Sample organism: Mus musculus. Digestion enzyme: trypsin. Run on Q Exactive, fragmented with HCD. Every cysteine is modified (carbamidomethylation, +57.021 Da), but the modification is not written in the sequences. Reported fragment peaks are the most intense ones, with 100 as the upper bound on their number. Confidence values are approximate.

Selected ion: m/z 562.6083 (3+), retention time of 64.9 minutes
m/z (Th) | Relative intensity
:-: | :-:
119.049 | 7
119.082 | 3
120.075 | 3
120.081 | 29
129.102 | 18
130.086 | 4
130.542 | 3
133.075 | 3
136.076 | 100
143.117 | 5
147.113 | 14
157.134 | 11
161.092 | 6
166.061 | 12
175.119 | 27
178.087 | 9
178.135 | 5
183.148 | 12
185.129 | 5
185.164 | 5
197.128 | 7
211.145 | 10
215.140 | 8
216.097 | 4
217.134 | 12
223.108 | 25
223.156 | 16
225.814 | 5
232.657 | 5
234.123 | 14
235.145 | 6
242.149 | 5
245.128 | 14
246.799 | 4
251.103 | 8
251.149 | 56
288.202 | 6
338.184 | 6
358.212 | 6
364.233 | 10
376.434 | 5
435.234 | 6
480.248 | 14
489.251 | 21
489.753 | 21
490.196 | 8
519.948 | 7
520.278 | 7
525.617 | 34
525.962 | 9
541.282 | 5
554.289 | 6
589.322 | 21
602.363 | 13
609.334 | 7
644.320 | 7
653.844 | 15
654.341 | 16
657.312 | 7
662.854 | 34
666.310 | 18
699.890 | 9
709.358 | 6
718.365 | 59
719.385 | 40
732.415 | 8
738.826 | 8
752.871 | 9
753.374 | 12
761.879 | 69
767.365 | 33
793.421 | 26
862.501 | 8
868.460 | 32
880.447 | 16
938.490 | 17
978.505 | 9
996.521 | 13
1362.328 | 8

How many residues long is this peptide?
Its length is 14 residues.

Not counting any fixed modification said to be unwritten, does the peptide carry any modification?
The answer is no.

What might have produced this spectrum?
1) YSEELRDPSSALYR (firm)

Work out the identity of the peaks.
y1 (175.119); y2 (338.184); y5 (609.334); y7 (793.421); y10^2 (589.322); y11^2 (653.844); y12^2 (718.365); y13^2 (761.879); b2 (251.103); y12-H2O^2 (709.358); y13-H2O^2 (752.871); y13-NH3^2 (753.374); b12-NH3^2 (666.310); a2 (223.108); immonium Y (136.076); y11^2 iso1 (654.341)
Looks chimeric with: LHISQLQHENSILR (3+, m/z 563.31): b2 (251.149); y2 (288.202); b3 (364.233); y5 (602.363); y7 (868.460); y8 (996.521)